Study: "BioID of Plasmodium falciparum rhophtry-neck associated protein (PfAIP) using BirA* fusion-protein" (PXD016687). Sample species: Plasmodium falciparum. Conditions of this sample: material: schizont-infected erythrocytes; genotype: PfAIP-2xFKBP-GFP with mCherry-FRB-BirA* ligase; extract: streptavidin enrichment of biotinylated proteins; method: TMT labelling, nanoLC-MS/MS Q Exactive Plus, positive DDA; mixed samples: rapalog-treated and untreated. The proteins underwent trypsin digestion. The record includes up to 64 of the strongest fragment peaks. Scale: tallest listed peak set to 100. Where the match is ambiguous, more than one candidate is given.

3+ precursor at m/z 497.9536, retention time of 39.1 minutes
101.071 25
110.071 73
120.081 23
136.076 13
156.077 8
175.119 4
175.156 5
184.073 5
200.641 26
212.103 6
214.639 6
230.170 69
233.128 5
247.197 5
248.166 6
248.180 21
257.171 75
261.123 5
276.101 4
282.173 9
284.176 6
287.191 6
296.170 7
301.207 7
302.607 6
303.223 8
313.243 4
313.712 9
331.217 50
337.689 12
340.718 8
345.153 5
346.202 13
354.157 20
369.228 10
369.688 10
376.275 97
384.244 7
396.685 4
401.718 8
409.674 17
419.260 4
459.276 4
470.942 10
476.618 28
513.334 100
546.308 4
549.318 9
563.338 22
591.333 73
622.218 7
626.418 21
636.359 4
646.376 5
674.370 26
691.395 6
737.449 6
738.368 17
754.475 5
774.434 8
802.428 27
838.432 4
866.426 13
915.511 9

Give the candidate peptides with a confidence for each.
(tmt)-TPYM(ox)QLHK(tmt) (very high)

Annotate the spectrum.
y2 513.334, y1 376.275, y2(2+) 257.171, Imm-H 110.071, b3 591.333, whole tag 230.170, b1 331.217, precursor-CH4SO(3+) 476.618, b5-CH4SO 802.428, b4-CH4SO 674.370, Imm-Q 101.071, a3 563.338, y3 626.418, b4 738.368, Imm-Y 136.076, b5 866.426, y4-NH3(2+) 369.228, b6-CH4SO 915.511, y3(2+) 313.712, a1 303.223, y4-NH3 737.449, internal-PY 261.123, internal-PY-CO 233.128, y4 754.475, a5 838.432, internal-M(ox)Q 276.101

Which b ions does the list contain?
b1, b3, b4 and b5.

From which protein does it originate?
Small exported membrane protein 1 (PF3D7_0702400, Q8IC43), residues 45 to 52.